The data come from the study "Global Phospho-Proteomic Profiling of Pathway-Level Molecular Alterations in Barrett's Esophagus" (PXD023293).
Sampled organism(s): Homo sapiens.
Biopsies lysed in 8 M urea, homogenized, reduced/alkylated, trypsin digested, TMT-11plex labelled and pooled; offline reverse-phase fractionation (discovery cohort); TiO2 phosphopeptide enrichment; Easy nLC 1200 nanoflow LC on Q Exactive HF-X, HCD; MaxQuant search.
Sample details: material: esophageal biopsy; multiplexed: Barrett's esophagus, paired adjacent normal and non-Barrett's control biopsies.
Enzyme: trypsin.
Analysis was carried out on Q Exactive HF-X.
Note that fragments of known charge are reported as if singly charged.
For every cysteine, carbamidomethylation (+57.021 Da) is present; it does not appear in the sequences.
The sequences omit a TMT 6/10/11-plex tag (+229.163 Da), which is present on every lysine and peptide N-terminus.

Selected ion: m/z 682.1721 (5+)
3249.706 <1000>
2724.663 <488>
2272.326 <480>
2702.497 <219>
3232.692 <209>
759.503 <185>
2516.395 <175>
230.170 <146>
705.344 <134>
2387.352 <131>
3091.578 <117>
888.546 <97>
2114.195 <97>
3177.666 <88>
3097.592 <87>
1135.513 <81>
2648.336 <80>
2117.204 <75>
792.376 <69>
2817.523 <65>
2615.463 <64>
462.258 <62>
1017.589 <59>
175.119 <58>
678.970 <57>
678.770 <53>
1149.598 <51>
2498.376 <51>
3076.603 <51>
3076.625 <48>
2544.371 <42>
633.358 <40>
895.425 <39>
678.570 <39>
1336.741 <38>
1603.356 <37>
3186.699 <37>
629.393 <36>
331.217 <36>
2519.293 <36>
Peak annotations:
y1 175.119
tag ion 230.170
b1 331.217
b2 462.258
y3-NH3 629.393
precursor-H2O^5 678.570
precursor-NH3^5 678.770
precursor-NH3^5 13C 678.970
b4 705.344
y4 759.503
b5 792.376
y5 888.546
y6 1017.589
b8 1135.513
y12 2272.326
y13 2387.352
y14-H2O 2498.376
y14 2516.395
b15 2519.293
y15 2615.463
b16 2648.336
y16 2702.497
y17 2817.523
y19 3076.625
ID: TMQDSVEDFKTKYEEEINKR
How sure: firm, 99%
Mods: only the fixed ones; Molecular formula: C138[13C]16H248N32[15N]4O47S; Theoretical neutral mass: 3405.8261 Da; Matched intensity: 50%; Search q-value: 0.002; Source protein: Keratin, type II cytoskeletal 4 (KRT4, P19013); Precursor neutral mass: 3405.824 Da